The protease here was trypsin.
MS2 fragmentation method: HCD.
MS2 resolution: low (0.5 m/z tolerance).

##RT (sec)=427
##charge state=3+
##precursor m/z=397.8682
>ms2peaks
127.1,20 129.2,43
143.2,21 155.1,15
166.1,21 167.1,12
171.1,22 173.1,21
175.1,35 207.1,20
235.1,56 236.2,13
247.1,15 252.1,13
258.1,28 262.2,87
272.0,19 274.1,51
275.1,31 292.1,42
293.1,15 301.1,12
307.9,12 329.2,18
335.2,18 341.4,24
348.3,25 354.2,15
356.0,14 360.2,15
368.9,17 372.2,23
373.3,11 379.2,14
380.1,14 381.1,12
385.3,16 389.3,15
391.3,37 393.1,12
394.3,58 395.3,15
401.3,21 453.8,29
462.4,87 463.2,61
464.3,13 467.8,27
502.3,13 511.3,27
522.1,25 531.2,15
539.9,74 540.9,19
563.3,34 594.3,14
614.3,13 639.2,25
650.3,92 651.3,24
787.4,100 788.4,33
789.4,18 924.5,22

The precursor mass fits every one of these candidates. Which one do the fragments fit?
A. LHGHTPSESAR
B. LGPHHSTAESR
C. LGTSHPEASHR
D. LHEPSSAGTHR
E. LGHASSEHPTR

LGPHHSTAESR, candidate B. Count the b and y ions that match: 8 for A, 14 for B, 7 for C, 7 for D and 10 for E.

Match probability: 99%
Assignments: 787.4 (y7), 650.3 (y6), 462.4 (y4), 262.2 (y2), 539.9 (y10^2), 394.3 (y7^2), 391.3 (y3), 175.1 (y1), 563.3 (y5), 788.4 (y7 13C), 511.3 (y9^2), 651.3 (y6 13C), 171.1 (b2), 924.5 (y8), 143.2 (a2), 401.3 (b8^2), 272.0 (b5^2)